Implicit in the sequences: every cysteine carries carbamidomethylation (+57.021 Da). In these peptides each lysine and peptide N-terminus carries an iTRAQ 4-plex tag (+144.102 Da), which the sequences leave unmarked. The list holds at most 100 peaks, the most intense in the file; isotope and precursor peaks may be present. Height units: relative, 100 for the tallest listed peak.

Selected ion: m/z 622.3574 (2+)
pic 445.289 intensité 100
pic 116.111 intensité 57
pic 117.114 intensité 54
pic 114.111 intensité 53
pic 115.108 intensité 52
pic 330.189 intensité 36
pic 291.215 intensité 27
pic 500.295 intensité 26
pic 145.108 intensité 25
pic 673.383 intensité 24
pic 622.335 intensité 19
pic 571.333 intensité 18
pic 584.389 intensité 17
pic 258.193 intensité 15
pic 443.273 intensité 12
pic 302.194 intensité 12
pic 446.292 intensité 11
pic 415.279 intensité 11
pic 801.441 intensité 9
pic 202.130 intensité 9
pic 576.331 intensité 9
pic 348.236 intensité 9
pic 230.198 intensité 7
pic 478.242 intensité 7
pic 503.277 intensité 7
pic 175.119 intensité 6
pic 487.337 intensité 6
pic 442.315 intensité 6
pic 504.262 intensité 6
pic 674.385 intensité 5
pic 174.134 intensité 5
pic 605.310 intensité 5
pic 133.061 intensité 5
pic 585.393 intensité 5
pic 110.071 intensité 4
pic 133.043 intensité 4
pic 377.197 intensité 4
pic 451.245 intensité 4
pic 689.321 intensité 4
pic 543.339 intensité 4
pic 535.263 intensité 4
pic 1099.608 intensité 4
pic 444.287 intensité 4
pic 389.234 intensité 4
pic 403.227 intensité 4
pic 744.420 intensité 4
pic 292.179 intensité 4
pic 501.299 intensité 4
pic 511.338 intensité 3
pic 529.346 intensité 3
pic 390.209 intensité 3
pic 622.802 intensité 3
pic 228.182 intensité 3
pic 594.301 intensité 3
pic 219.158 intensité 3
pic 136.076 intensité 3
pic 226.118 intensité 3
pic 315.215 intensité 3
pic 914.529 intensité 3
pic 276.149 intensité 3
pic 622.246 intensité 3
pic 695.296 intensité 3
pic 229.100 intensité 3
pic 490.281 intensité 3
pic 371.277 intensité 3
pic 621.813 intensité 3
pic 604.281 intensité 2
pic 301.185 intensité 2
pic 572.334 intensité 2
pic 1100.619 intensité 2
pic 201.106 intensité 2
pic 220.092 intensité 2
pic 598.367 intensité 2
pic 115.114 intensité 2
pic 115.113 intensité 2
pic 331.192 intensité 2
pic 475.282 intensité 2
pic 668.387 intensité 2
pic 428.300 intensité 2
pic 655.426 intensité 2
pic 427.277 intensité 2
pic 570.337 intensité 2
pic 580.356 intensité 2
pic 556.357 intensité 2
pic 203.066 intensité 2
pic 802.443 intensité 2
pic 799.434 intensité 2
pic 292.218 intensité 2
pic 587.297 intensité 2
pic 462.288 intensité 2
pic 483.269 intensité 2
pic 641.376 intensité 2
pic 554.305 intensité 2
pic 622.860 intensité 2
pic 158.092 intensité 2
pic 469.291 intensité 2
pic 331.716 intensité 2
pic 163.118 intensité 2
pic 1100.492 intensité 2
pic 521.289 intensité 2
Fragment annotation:
m/z 114.111: reporter ion
m/z 115.108: reporter ion
m/z 115.113: reporter ion
m/z 115.114: reporter ion
m/z 116.111: reporter ion
m/z 117.114: reporter ion
m/z 145.108: whole tag
m/z 174.134: a1
m/z 201.106: internal PM-28
m/z 202.130: b1
m/z 226.118: internal GAP
m/z 229.100: internal PM
m/z 291.215: y1
m/z 292.218: y1 M+1
m/z 302.194: a2
m/z 330.189: b2
m/z 331.192: b2 M+1
m/z 348.236: y2
m/z 415.279: a3
m/z 427.277: y3-18
m/z 443.273: b3
m/z 445.289: y3
m/z 446.292: y3 M+1
m/z 483.269: b4-17
m/z 500.295: b4
m/z 501.299: b4 M+1
m/z 543.339: a5
m/z 554.305: b5-17
m/z 571.333: b5
m/z 572.334: b5 M+1
m/z 576.331: y4
m/z 668.387: b6
m/z 673.383: y5
m/z 674.385: y5 M+1
m/z 744.420: y6
m/z 801.441: y7
m/z 802.443: y7 M+1
m/z 914.529: y8
Proposed peptides:
1. GQIGAPMPGK [firm, 99%]
Elemental formula: C49[13C]6H94N14[15N]2O14S
Monoisotopic mass: 1242.6998 Da
Explained intensity: 71%
Cleavages seen: 9 of 9
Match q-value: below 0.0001

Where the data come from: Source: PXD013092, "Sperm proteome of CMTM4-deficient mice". Material from Mus musculus was analysed. Recorded for this sample: material: sperm; itraq mix: Cmtm4 knockout and wild type. The protease used was trypsin. Measurements were performed with Q Exactive as the instrument.